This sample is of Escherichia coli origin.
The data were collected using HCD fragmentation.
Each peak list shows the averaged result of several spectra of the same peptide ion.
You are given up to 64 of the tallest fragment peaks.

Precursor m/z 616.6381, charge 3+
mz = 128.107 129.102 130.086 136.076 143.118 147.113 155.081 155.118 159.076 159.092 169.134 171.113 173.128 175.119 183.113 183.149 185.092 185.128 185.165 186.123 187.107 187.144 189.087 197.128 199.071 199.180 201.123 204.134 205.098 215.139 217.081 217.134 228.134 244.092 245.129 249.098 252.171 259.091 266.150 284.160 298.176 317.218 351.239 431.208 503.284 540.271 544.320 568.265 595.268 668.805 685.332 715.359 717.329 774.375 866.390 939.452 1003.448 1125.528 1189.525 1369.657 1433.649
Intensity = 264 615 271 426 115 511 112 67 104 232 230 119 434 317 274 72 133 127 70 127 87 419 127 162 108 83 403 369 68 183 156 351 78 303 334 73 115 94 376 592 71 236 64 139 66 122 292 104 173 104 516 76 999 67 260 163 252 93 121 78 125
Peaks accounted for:
- y1, 147.113
- y2, 204.134
- y3, 317.218
- y5, 503.284
- y8, 866.390
- y9, 1003.448
- y10, 1189.525
- y10++, 595.268
- y11++, 668.805
- y12, 1433.649
- y12++, 717.329
- b2, 201.123
- y1-H2O, 129.102
- y1-NH3, 130.086
- y2-H2O, 186.123
- y2-NH3, 187.107
- y7-CH4SO, 715.359
- y9-CH4SO, 939.452
- y10-CH4SO, 1125.528
- y12-CH4SO, 1369.657
- y12-CH4SO++, 685.332
- b2-H2O, 183.113
- b3-H2O, 284.160
- a2, 173.128
- int. LG-CO, 143.118
- int. LG, 171.113
- int. TI-CO, 187.144
- int. TI-H2O, 197.128
- int. TI, 215.139
- int. PF-CO, 217.134
- int. PF, 245.129
- int. PFW, 431.208
- int. PFWH, 568.265
- Imm-W, 159.092
Ranked matches:
1. VTTIPFWHSM(+15.99)EGELGK | 0.99
Formula: C84H126N20O25S
Theoretical neutral mass: 1846.8924 Da
Protein's organism: Escherichia coli
Order not fixed by the main ion series: V1-T2, T3-I4, S9-E11, G12-E13